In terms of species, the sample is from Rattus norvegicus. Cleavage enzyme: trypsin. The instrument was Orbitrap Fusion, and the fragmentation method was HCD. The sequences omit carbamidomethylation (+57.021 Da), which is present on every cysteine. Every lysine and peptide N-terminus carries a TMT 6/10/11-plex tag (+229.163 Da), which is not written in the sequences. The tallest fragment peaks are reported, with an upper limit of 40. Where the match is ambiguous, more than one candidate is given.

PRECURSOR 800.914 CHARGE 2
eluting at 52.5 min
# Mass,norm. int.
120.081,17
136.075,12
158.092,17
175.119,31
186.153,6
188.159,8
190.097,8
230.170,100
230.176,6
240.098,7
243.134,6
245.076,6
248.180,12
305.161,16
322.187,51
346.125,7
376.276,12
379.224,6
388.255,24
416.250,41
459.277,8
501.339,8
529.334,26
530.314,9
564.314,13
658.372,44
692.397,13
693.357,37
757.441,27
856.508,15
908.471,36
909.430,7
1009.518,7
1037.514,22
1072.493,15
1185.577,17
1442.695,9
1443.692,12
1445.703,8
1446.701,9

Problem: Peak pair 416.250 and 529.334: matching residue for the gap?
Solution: It works out to 113.084, which fits leucine or isoleucine (L/I) (residue mass 113.084).

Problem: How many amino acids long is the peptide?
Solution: Its length is 10 residues.

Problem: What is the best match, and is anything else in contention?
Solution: WIYTDELEFR, confident, 99%

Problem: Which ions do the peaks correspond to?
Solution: 120.081 immonium F, 136.075 immonium Y, 158.092 y1-NH3, 175.119 y1, 230.170 intact tag, 243.134 int(EL), 245.076 int(DE), 305.161 y2-NH3, 322.187 y2, 346.125 int(TDE), 388.255 a1, 416.250 b1, 501.339 a2, 529.334 b2, 564.314 y4, 692.397 b3, 693.357 y5, 908.471 b5, 909.430 y7, 1009.518 a6, 1037.514 b6, 1072.493 y8, 1185.577 y9

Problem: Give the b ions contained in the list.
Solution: b1, b2, b3, b5 and b6.

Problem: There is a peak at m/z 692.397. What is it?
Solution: m/z 692.397 is assigned as b3, that is, the first 3 residues (WIY), charge 1+.